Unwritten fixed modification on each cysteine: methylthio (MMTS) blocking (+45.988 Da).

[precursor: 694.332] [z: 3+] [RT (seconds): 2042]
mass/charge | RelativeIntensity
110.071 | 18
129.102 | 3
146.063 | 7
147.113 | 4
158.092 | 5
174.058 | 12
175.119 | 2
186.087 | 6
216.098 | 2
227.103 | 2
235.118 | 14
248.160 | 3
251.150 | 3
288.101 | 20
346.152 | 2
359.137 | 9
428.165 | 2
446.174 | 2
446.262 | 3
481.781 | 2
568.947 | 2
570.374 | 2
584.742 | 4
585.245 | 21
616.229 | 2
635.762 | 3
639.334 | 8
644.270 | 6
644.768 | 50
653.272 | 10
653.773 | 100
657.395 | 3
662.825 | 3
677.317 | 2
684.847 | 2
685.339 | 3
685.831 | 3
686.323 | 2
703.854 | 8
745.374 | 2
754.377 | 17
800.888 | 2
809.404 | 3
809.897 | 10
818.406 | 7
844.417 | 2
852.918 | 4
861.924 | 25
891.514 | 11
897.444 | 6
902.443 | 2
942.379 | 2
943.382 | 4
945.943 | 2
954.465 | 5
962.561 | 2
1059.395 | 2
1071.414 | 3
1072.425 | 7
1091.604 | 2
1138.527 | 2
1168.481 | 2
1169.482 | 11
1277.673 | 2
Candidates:
* (+42.01)-MNASQTEGEEAPHSGRPIK, 99%
Mods: acetylation on the N-terminus
Monoisotopic mass: 2079.9644 Da
Cleavages seen: 13 of 18
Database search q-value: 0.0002
Neutral mass: 2079.974 Da
Order not shown by the fragments: G8-E9, P12-H13, G15-I18
Annotated peaks: 110.071 (immonium H); 129.102 (y1-H2O); 146.063 (a1); 147.113 (y1); 158.092 (internal NA-CO); 174.058 (b1); 186.087 (internal NA); 216.098 (internal SQ); 235.118 (internal PH); 288.101 (b2); 359.137 (b3); 428.165 (b4-H2O); 446.174 (b4); 446.262 (y8++); 481.781 (y9++); 570.374 (y5); 639.334 (y12++); 657.395 (y6); 703.854 (y13++); 745.374 (y14-H2O++); 754.377 (y14++); 809.404 (y15-H2O++); 809.897 (y15-NH3++); 818.406 (y15++); 852.918 (y16-H2O++); 861.924 (y16++); 891.514 (y8); 897.444 (y17++); 945.943 (y18-NH3++); 954.465 (y18++); 962.561 (y9); 1091.604 (y10); 1277.673 (y12)

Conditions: Material from Rattus norvegicus was analysed. Recorded for this sample: strain: BXH6 recombinant inbred; material: liver; genotype: Tuft1 nonsense mutant. The proteins had been digested by trypsin. Measured on Orbitrap Exploris 480 (HCD).